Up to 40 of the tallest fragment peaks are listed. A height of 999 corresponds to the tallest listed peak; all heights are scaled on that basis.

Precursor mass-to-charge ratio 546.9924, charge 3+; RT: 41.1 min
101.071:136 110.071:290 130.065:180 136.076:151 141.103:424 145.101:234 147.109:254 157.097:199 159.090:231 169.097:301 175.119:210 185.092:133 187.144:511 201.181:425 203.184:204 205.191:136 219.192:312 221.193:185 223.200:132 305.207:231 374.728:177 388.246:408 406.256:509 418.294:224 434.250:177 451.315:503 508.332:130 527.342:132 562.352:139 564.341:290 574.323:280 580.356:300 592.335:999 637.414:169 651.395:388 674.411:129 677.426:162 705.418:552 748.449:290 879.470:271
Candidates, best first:
* [iTRAQ8plex]-TWIVSPAEK[iTRAQ8plex]	0.99
Modified residues: an iTRAQ 8-plex tag on the N-terminus and an iTRAQ 8-plex tag on K9
Monoisotopic mass: 1637.9602 Da
Bond coverage: 7 of 8
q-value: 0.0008
Stretches of unproven order: V4-S5
Interpreted peaks: 157.10 = internal SP-CO, 159.09 = imm W, 169.10 = internal PA, 185.09 = internal SP, 374.73 = y4(2+), 406.26 = b1, 451.32 = y1, 562.35 = y2-H2O, 564.34 = a2, 574.32 = b2-H2O, 580.36 = y2, 592.34 = b2, 651.40 = y3, 677.43 = a3, 705.42 = b3, 748.45 = y4

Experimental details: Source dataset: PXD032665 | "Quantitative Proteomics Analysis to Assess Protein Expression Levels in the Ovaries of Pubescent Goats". Source species: Capra hircus. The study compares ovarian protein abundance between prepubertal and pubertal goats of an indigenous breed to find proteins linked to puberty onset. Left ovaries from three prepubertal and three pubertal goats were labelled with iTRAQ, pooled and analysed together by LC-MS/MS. The protein sample was treated with trypsin for digestion. MS used: Q Exactive HF.